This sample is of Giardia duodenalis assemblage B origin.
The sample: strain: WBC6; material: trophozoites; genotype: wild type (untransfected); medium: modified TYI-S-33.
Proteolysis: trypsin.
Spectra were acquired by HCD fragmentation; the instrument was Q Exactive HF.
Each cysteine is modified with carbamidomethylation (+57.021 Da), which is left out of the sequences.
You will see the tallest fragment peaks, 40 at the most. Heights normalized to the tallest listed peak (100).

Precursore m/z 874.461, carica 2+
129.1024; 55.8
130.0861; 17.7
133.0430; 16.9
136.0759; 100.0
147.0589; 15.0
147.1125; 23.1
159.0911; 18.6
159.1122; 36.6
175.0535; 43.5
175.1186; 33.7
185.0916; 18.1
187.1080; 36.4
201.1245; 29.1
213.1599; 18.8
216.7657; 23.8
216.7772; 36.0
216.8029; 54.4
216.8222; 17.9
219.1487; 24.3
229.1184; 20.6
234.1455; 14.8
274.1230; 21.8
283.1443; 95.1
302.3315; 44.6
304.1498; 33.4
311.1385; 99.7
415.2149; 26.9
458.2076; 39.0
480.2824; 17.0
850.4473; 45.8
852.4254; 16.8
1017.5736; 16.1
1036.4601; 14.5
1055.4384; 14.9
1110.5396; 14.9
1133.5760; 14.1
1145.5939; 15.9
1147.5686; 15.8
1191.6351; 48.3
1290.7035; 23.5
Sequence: FYFVSSTDLLDILSK (0.90)
Monoisotopic mass: 1746.9080 Da
Matched intensity: 42%
Bonds covered: 6 of 14
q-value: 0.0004
Taxon: Giardia duodenalis
Fragment matches: 129.1024: y1-H2O | 130.0861: y1-NH3 | 136.0759: Imm-Y | 147.1125: y1 | 234.1455: y2 | 283.1443: a2 | 311.1385: b2 | 458.2076: b3 | 1017.5736: y9 | 1191.6351: y11 | 1290.7035: y12